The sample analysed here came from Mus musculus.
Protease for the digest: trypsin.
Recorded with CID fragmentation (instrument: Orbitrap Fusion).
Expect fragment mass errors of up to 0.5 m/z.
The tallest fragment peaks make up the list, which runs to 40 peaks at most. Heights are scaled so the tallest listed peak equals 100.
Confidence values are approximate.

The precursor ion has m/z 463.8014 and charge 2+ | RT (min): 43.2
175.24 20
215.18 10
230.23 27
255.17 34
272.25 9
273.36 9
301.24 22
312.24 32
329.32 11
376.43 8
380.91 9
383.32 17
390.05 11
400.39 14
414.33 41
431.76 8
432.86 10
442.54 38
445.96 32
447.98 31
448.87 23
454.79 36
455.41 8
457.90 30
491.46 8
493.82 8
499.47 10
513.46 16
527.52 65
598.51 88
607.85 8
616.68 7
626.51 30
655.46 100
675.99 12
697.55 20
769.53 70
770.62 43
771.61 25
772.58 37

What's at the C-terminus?
It is arginine (R).

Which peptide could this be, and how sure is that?
(tmt)-ALLAGPR (confidence 0.99)

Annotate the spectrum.
655.46 [b5]; 598.51 [b4]; 527.52 [b3]; 414.33 [b2]; 454.79 [parent-18^2]; 626.51 [y6]; 301.24 [b1]; 175.24 [y1]; 383.32 [y4-17]; 513.46 [y5]; 400.39 [y4]; 329.32 [y3]; 499.47 [a3]; 273.36 [a1]; 272.25 [y2]

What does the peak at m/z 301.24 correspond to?
m/z 301.24 is labelled b1, which refers to the first residue (A), charge 1+.

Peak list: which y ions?
y1, y2, y3, y4, y5 and y6.

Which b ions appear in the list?
b1, b2, b3, b4 and b5.